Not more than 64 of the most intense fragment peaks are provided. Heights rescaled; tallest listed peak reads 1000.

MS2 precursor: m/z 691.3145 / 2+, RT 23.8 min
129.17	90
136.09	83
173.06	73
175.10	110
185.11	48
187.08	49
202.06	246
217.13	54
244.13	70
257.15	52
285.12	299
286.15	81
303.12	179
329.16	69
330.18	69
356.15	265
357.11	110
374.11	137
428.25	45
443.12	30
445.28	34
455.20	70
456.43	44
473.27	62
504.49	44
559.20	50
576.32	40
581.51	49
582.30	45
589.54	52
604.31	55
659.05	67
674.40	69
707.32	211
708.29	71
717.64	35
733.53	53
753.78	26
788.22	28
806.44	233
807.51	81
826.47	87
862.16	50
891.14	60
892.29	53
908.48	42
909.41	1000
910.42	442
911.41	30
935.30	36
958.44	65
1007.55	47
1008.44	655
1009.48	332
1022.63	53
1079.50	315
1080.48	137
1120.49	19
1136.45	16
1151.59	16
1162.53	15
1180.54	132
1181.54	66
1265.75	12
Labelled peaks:
909.41 y8
1008.44 y9
910.42 y8 iso1
1009.48 y9 iso1
1079.50 y10
285.12 b3-H2O
356.15 b4-H2O
202.06 b2
806.44 y7
707.32 y6
303.12 b3
1080.48 y10 iso1
374.11 b4
1180.54 y11
175.10 y1
807.51 y7 iso1
708.29 y6 iso1
1181.54 y11 iso1
604.31 y5
257.15 y2-NH3
559.20 b6-NH3
185.11 b2-NH3
576.32 b6
445.28 a5
1162.53 y11-H2O
Sequence: SNTAVCVCNESVR (confidence 0.99)
Error: +1.3 ppm | Explained intensity: 72% | Backbone bonds with an ion: 8 of 12 | Protein match: Rho GTPase-activating protein 21 (Arhgap21, Q6DFV3) | Position in protein: 256-268 | Protein's organism: Mus musculus | Precursor neutral mass: 1380.614 Da | Stretches of unproven order: S1-N2, N9-V12

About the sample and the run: The sample was sourced from Mus musculus. Recorded for this sample: strain: TX1072 female embryonic stem cell line or derived clone; material: embryonic stem cell nuclear extract; extract: anti-FLAG immunoprecipitation, on-bead digest. The peptides come from proteins digested with trypsin. The fragmentation method was HCD, and the measurements were made on Orbitrap Fusion. The fragment scans are low resolution (about ±0.5 m/z).